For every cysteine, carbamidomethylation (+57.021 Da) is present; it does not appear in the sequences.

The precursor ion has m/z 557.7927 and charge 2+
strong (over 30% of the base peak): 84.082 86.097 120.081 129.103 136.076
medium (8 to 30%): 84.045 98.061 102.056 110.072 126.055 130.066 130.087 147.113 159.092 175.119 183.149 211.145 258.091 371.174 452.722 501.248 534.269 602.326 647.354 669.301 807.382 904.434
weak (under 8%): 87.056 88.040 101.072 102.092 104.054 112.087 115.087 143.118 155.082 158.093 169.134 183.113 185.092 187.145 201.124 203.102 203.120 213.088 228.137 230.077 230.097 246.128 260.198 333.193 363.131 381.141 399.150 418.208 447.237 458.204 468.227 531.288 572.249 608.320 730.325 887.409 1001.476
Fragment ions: 84.082 = immonium K-NH3, 86.097 = immonium L/I, 87.056 = immonium N, 129.103 = y1-H2O, 130.087 = y1-NH3, 147.113 = y1, 159.092 = immonium W, 183.113 = internal IS-H2O, 183.149 = a2, 201.124 = internal IS, 211.145 = b2, 230.097 = internal PC-CO, 258.091 = internal PC, 333.193 = y2, 371.174 = internal PCI, 447.237 = y3, 452.722 = y7 2+, 468.227 = b4, 501.248 = y8 2+, 534.269 = y4, 572.249 = internal PCISN, 647.354 = y5, 669.301 = internal PPCISN, 807.382 = y6, 887.409 = y7-NH3, 904.434 = y7
Candidates, best first:
1. IPPCISNWK - 0.99
Formula: C51H79N13O13S | Calculated mass: 1113.5641 Da | Mass error: +6.0 ppm | Intensity explained: 60% | Bond coverage: 8 of 8 | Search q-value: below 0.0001 | From protein: SNW domain-containing protein 1 (SNW1, Q13573) | Residues: 247-255 | Order not shown by the fragments: none

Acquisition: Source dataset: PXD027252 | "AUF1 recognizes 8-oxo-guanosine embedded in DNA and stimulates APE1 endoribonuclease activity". Sample species: Homo sapiens. The protease used was trypsin. Mass spectrometer Q Exactive, fragmentation HCD.